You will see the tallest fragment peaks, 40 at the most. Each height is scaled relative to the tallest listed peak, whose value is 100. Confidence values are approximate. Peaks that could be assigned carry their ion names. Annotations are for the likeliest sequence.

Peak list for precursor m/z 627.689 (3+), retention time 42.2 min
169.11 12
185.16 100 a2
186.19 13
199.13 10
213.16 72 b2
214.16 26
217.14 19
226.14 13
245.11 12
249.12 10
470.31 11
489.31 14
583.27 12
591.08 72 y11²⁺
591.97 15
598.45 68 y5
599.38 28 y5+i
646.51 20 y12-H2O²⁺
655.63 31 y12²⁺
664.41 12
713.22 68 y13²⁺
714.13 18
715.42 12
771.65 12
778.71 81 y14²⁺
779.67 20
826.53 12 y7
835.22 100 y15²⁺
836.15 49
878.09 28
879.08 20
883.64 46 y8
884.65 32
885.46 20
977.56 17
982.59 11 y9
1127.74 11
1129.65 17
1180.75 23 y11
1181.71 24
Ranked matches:
1) LVIMDEPTVGLDPVVRK (0.99)
Modifications: none
Chemical formula: C84H145N21O25S
Bonds covered: 9 of 16
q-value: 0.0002
Measured neutral mass: 1880.045 Da
Order not fixed by the main ion series: L1-V2, P7-T8, L11-D12, P13-K17

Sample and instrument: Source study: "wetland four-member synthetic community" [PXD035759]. Conditions of this sample: organism: Ruminiclostridium cellulolyticum + Desulfovibrio vulgaris + Methanospirillum hungatei + Methanosaeta concilii; strain: H10 + Hildenborough + JF-1 + GP6; material: cells (quad-culture cell pellet); medium: modified VM medium with 10 g/L cellulose. Enzyme used for proteolysis: trypsin. Fragmentation was carried out by HCD, with LTQ Orbitrap Elite as the instrument. Fragment masses are of low resolution, good to about 0.5 m/z.